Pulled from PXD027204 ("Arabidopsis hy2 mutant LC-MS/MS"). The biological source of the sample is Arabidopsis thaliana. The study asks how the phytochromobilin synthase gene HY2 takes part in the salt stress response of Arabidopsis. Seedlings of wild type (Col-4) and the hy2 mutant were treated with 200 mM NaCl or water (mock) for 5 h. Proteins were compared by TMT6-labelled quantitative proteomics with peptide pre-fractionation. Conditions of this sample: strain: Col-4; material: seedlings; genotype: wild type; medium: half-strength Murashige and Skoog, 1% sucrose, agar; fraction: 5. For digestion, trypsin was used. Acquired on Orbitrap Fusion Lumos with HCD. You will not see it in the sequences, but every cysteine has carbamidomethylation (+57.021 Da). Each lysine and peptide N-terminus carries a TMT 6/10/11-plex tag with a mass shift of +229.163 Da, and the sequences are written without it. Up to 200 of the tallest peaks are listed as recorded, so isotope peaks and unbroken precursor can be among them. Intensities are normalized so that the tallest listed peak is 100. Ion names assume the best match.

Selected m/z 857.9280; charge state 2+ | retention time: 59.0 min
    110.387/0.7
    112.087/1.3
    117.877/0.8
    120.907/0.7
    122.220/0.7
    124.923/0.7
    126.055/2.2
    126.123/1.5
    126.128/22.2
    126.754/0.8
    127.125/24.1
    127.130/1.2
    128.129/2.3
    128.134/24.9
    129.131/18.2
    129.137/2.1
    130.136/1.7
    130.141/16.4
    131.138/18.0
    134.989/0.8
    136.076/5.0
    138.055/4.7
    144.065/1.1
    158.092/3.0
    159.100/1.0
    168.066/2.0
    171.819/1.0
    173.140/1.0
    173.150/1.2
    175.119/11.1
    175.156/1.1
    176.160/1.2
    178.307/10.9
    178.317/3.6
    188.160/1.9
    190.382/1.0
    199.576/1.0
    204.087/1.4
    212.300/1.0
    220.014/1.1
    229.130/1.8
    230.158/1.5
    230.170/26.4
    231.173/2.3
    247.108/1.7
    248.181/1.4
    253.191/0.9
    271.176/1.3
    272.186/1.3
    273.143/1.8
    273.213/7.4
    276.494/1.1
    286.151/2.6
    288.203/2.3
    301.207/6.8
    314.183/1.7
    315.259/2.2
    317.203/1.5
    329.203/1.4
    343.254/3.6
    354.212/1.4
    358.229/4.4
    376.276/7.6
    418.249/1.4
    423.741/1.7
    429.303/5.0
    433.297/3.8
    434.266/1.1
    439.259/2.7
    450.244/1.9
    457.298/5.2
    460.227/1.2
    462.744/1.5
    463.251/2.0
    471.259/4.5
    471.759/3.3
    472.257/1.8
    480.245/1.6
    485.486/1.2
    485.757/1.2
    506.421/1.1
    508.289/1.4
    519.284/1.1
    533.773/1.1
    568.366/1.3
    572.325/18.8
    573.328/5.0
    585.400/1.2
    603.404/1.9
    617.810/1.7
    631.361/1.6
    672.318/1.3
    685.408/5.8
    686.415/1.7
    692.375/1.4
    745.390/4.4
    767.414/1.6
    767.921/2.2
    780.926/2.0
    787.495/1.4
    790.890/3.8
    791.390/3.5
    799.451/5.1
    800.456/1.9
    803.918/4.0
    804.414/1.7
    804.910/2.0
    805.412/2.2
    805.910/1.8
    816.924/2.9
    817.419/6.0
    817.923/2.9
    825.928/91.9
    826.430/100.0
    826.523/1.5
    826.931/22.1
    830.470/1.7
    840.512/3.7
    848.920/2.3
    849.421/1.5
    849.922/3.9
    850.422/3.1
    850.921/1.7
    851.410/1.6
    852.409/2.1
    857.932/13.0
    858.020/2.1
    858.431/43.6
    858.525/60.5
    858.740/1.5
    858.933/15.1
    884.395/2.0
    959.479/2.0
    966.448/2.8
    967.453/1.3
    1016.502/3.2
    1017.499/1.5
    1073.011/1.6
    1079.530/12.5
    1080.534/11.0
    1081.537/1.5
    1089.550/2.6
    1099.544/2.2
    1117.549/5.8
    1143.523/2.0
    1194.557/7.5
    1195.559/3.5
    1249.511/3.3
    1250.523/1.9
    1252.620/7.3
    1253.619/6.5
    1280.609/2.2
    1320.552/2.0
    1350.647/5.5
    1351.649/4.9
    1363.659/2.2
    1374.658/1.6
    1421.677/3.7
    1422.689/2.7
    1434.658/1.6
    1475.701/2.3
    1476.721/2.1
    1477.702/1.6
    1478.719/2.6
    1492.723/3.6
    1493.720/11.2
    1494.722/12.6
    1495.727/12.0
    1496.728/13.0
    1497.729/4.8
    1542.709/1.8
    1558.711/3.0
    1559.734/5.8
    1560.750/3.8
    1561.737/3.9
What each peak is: 112.09 imm. R-NH3, 126.12 reporter, 126.13 reporter, 127.13 reporter, 127.13 reporter, 128.13 reporter, 128.13 reporter, 129.13 reporter, 129.14 reporter, 130.14 reporter, 130.14 reporter, 131.14 reporter, 136.08 imm. Y, 158.09 y1-NH3, 175.12 y1, 230.17 cleaved tag, 231.17 cleaved tag iso1, 271.18 y2-NH3, 273.21 a1, 288.20 y2, 301.21 b1, 358.23 b2, 429.30 a3, 457.30 b3, 572.33 b4, 573.33 b4 iso1, 685.41 b5, 686.42 b5 iso1, 692.38 y6-CH4SO, 799.45 b6, 800.46 b6 iso1, 825.93 p-CH4SO(2+), 826.43 p-CH4SO(2+) iso1, 826.93 p-CH4SO(2+) iso2, 848.92 p-H2O(2+), 849.42 p-H2O(2+) iso1, 857.93 p(2+), 959.48 b7, 966.45 y8-CH4SO, 967.45 y8-CH4SO iso1, 1016.50 b8, 1017.50 b8 iso1, 1079.53 y9-CH4SO, 1080.53 y9-CH4SO iso1, 1081.54 y9-CH4SO iso2, 1089.55 a9, 1099.54 b9-H2O, 1117.55 b9, 1143.52 y9, 1194.56 y10-CH4SO, 1195.56 y10-CH4SO iso1, 1252.62 a10, 1253.62 a10 iso1, 1280.61 b10, 1350.65 y12-CH4SO, 1351.65 y12-CH4SO iso1, 1363.66 b11-CH4SO
Candidate: AGVDINCGTYM[Oxidation]LR, probability 0.99
Chemical formula: C69[13C]4H120N19[15N]O23S2; Calculated monoisotopic mass: 1713.8381 Da; Error: +1.9 ppm; Matched intensity: 58%; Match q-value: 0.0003